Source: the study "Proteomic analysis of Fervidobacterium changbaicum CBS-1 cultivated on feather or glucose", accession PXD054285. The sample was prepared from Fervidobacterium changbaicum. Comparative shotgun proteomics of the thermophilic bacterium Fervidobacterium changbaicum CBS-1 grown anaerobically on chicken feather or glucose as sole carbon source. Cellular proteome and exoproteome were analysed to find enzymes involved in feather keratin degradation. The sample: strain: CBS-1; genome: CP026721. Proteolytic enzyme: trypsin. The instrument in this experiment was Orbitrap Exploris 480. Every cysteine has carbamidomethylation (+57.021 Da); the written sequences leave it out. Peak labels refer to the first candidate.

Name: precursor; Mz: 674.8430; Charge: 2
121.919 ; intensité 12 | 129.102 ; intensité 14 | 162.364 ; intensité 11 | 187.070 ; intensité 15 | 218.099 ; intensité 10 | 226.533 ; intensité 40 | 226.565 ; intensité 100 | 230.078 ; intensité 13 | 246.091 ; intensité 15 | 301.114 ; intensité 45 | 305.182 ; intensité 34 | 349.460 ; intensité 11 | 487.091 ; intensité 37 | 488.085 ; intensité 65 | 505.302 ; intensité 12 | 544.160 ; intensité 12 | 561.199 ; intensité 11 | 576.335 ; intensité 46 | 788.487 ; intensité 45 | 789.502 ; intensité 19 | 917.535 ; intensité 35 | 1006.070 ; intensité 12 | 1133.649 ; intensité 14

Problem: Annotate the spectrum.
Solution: 305.182 -> y3; 505.302 -> y5; 576.335 -> y6; 788.487 -> y8; 917.535 -> y9; 187.070 -> b2; 301.114 -> b3; 561.199 -> b5; 129.102 -> y1-H2O; 230.078 -> int. DN; 246.091 -> int. NM

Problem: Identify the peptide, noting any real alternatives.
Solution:
  ADNMELVATVTGK 0.99

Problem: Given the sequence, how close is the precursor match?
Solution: The m/z should be 674.8425 in theory, so the error is +0.8 ppm.

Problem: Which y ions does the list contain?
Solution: y3, y5, y6, y8 and y9.

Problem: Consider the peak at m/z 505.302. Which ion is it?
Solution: Ion y5 is the peak at m/z 505.302: the last 5 residues (TVTGK), charge 1+.

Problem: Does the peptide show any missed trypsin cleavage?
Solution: None.